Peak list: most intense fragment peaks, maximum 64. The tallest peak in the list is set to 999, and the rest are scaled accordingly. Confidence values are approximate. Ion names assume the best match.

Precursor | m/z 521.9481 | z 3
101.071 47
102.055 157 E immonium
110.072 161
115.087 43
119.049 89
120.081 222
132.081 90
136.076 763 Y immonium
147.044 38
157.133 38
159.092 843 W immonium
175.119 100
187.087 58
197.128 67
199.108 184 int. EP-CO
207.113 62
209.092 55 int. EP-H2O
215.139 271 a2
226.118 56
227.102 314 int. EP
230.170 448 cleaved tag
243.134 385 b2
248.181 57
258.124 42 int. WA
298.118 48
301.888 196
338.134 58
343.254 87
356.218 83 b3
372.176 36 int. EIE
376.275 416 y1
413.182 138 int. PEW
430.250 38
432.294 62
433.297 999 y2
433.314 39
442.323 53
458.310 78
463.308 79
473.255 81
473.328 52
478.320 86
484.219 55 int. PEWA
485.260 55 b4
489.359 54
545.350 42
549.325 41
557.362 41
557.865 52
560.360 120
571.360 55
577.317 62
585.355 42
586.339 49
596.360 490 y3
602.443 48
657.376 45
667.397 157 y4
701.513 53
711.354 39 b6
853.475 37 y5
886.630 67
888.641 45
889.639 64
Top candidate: LEIEPEWAYGK[+229.1629] [99%]
Molecular formula: C71[13C]4H111N14[15N]O21; Theoretical neutral mass: 1562.8183 Da; Precursor mass error: +2.6 ppm; Matched intensity: 67%; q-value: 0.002; Protein: Peptidyl-prolyl cis-trans isomerase FKBP3 (Fkbp3, Q62446); Taxon: Mus musculus; Observed mass: 1562.822 Da

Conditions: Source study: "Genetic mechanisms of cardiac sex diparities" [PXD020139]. The sample derives from Mus musculus. The sample: material: heart; mixed conditions: sexes and strains or genotypes in one TMT set; fraction: 3. Protein digestion was performed with trypsin. MS instrument: Q Exactive HF | fragmentation: HCD.